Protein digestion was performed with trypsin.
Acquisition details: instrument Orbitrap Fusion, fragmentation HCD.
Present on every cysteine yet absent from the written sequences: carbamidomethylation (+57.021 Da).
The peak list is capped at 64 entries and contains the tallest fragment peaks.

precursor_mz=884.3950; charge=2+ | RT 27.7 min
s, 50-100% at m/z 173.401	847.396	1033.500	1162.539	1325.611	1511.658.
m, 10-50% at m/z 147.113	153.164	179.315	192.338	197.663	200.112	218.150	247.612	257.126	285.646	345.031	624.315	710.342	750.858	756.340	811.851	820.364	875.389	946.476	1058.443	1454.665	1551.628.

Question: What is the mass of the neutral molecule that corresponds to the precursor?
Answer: Take the m/z, subtract 1.00728, multiply what remains by 2, and you get 1766.775 Da.

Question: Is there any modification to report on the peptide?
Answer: No, none.

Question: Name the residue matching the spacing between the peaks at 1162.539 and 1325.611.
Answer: Here the gap is 163.072, a match for tyrosine (Y) with its residue mass of 163.063.

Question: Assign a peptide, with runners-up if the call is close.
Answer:
1. GAQGEYESVHSFEEAK, probability 0.99

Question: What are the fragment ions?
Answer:
m/z 147.113: y1+
m/z 218.150: y2+
m/z 257.126: b3+
m/z 710.342: y6+
m/z 756.340: y13++
m/z 811.851: y14-NH3++
m/z 820.364: y14++
m/z 847.396: y7+
m/z 875.389: p-H2O++
m/z 946.476: y8+
m/z 1033.500: y9+
m/z 1058.443: b10+
m/z 1162.539: y10+
m/z 1325.611: y11+
m/z 1454.665: y12+
m/z 1511.658: y13+

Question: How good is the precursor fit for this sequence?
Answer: The error is +0.4 ppm relative to the theoretical m/z of 884.3947.

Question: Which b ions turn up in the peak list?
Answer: b3 and b10.